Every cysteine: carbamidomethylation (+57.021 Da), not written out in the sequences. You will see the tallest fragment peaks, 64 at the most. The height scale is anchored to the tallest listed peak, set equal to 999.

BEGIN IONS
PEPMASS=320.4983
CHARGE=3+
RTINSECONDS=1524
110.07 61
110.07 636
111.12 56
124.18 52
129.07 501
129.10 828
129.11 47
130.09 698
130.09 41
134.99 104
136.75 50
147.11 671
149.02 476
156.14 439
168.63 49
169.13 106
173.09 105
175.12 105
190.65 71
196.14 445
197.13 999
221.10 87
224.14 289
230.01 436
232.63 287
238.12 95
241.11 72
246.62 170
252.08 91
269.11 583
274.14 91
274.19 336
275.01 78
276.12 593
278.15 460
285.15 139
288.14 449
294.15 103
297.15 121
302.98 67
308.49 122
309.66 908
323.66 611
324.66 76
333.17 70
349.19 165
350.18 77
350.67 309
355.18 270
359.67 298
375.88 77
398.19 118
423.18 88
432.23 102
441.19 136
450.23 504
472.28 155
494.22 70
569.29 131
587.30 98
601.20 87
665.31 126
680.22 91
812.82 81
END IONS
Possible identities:
#1 QIMHTAMK, probability 0.99
Elemental formula: C40H70N12O11S2
Precursor error: +0.2 ppm
Explained intensity: 40%
Backbone bonds with an ion: 6 of 7
Measured neutral mass: 958.473 Da
Order taken from the database: Q1-I2
Annotated peaks: 110.07: imm(H), 129.10: y1-H2O+, 130.09: y1-NH3+, 147.11: y1+, 224.14: b2-H2O+, 246.62: b4-H2O++, 278.15: y2+, 285.15: y5-H2O++, 294.15: y5++, 297.15: b5-H2O++, 349.19: y3+, 350.67: y6-H2O++, 355.18: b3-H2O+, 359.67: y6++, 398.19: b7-H2O++, 432.23: y4-H2O+, 441.19: MHTA internal, 450.23: y4+, 569.29: y5-H2O+, 587.30: y5+, 665.31: b6-NH3+

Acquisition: Taxonomy: Homo sapiens. Enzyme: trypsin. Fragmentation used: HCD.